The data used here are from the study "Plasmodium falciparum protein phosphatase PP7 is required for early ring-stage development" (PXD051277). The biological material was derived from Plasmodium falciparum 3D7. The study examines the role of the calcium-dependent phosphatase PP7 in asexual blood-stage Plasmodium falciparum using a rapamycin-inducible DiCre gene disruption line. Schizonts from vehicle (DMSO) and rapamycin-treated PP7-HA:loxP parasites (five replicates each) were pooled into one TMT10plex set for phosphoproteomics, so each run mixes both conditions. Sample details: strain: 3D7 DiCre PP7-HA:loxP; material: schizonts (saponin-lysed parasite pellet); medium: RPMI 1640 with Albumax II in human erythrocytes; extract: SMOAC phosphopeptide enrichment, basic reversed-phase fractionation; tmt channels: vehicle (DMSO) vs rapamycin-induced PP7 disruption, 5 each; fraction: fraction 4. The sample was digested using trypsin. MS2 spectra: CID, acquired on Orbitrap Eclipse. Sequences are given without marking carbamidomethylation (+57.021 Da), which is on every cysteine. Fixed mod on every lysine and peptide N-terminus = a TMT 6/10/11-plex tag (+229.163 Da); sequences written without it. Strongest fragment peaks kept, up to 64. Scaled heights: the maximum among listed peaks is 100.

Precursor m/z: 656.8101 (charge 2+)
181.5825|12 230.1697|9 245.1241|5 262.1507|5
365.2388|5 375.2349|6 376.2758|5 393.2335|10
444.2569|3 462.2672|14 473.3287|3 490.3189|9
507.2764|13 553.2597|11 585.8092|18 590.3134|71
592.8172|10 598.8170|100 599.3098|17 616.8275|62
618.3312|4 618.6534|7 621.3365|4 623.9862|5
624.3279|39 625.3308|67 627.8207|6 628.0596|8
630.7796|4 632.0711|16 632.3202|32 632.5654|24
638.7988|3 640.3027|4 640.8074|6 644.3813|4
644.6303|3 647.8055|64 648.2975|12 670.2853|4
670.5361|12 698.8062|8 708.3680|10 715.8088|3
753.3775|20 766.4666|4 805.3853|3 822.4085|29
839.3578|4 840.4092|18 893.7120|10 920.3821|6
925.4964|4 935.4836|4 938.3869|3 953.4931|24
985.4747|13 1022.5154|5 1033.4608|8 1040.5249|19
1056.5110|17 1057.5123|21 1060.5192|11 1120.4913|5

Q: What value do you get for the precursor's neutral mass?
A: 1311.606 Da, found by subtracting 1.00728 from the m/z and multiplying the difference by 2.

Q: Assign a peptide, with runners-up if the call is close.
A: YNT[+79.9663]YSISR, probability 99%

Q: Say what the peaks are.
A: [(262.1507, "y2"), (375.2349, "y3"), (462.2672, "y4"), (625.3308, "y5"), (920.3821, "y7"), (393.2335, "b1"), (507.2764, "b2"), (938.3869, "b5"), (245.1241, "y2-17"), (444.2569, "y4-18"), (708.3680, "y6-98"), (822.4085, "y7-98"), (590.3134, "b3-98"), (670.2853, "b3-18"), (753.3775, "b4-98"), (840.4092, "b5-98"), (953.4931, "b6-98"), (1033.4608, "b6-18"), (1040.5249, "b7-98"), (1120.4913, "b7-18"), (365.2388, "a1"), (647.8055, "parent-18(2+)"), (648.2975, "parent-17(2+)"), (230.1697, "tag ion")]

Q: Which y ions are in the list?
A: y2, y3, y4, y5 and y7.

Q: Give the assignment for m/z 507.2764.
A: What appears at m/z 507.2764 is b2, namely the first 2 residues (YN), charge 1+.